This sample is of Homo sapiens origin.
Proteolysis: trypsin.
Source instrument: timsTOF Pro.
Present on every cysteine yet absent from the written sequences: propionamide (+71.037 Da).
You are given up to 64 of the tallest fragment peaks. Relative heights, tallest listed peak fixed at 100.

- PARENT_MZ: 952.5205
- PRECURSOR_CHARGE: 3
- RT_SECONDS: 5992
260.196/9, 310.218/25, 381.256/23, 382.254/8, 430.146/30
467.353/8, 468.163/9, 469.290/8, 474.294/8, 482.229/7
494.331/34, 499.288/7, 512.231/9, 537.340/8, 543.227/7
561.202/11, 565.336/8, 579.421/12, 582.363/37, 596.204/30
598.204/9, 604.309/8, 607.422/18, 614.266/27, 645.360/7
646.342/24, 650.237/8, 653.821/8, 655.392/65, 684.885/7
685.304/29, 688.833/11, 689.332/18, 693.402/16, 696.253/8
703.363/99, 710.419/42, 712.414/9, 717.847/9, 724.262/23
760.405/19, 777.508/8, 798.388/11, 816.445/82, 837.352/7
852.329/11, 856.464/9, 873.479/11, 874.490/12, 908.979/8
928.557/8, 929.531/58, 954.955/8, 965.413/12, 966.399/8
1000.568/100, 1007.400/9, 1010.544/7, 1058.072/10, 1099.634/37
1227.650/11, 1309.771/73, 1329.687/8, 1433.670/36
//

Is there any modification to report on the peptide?
No modification to report.

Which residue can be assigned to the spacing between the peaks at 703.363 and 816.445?
The gap amounts to 113.082; the matching residue is leucine or isoleucine (L/I) at residue mass 113.084.

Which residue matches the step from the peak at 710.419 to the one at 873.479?
The gap comes to 163.060. The residue that fits is tyrosine (Y), residue mass 163.063.

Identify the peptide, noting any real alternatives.
LLNQLQYCEEAGIPLVAIIGEQELK
Match probability: 99%
Other possibilities: nothing close

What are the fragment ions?
y2 (260.196), y5 (646.342), y6 (703.363), y7 (816.445), y8 (929.531), y9 (1000.568), y10 (1099.634), y12 (1309.771), y12²⁺ (655.392), b5 (582.363), b6 (710.419), b7 (873.479), b12 (1433.670), y4-H2O (499.288), b5-NH3 (565.336), b7-NH3 (856.464), internal PLVAI (494.331), internal YCEE (596.204)

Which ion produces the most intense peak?
m/z 1000.568 = y9; the last 9 residues (AIIGEQELK), charge 1+.

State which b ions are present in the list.
b5, b6, b7 and b12.

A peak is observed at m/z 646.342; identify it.
The peak at m/z 646.342 is the ion y5, which here means the last 5 residues (EQELK), charge 1+.